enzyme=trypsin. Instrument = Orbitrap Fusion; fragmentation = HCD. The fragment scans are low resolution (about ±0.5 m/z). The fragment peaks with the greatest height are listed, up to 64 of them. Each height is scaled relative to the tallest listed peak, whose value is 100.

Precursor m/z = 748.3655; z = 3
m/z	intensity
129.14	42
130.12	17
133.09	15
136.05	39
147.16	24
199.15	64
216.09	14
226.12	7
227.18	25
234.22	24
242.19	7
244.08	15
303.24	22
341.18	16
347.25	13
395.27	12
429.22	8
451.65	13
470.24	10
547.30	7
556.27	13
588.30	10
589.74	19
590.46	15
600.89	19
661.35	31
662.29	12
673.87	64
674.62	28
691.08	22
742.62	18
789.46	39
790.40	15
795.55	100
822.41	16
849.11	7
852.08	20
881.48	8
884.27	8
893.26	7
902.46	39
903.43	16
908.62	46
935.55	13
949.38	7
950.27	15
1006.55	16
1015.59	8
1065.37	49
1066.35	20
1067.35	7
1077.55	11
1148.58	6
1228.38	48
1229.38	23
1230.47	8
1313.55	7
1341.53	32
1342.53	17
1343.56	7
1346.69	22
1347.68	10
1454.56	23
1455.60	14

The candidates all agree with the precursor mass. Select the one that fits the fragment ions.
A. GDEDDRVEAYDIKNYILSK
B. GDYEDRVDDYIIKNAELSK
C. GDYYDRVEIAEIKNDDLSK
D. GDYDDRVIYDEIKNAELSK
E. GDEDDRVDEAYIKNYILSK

B
Looking at matched b and y ions, we get 5 for A, 19 for B, 6 for C, 14 for D and 7 for E.

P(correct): 0.99
Peak annotations:
147.16	y1
234.22	y2
347.25	y3
547.30	y5
661.35	y6
789.46	y7
395.27	y7²⁺
902.46	y8
451.65	y8²⁺
1015.59	y9
589.74	y10²⁺
470.24	y12³⁺
691.08	y17³⁺
950.27	b8
1065.37	b9
1228.38	b10
1341.53	b11
1454.56	b12
849.11	b14²⁺
884.27	b15²⁺
949.38	b16²⁺
129.14	y1-H2O
216.09	y2-H2O
1313.55	a11
742.62	p-H2O³⁺
136.05	Y immonium
662.29	y6 iso1
790.40	y7 iso1
903.43	y8 iso1
1066.35	b9 iso1
1229.38	b10 iso1
1342.53	b11 iso1
1455.60	b12 iso1